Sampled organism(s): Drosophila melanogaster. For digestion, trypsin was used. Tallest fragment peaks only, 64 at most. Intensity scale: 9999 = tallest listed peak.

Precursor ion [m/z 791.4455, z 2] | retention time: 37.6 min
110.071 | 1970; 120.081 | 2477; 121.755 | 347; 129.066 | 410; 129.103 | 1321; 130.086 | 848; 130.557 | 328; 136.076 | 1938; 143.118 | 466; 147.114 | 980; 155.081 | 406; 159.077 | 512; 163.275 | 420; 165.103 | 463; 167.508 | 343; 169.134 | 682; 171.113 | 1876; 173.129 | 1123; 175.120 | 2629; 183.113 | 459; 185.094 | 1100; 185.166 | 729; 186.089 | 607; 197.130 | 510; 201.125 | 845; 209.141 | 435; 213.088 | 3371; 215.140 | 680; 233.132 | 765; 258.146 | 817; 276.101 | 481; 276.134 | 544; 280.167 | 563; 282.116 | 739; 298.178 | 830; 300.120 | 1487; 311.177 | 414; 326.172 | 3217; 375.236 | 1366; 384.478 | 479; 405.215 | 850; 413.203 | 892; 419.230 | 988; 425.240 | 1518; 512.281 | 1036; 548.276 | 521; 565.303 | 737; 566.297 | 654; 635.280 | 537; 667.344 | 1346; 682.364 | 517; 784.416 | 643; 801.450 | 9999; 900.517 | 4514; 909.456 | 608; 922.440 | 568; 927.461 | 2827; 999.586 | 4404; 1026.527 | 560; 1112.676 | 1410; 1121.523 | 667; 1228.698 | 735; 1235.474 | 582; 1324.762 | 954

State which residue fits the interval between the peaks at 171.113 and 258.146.
Taking the difference yields 87.033, in agreement with serine (S), residue mass 87.032.

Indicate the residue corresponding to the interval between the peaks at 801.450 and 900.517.
Taking the difference yields 99.067, in agreement with valine (V), residue mass 99.068.

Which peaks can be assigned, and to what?
143.118 a2, 171.113 b2, 175.120 y1, 258.146 b3, 280.167 VPT-H2O internal, 298.178 VPT internal, 300.120 SPD internal, 326.172 PDI internal, 375.236 y3, 413.203 SPDI internal, 425.240 PDIV internal, 565.303 b6-H2O, 784.416 y7-NH3, 801.450 y7, 900.517 y8, 999.586 y9, 1112.676 y10, 1324.762 y12

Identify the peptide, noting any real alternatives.
* VASPDIVVPTLDTVR - very strong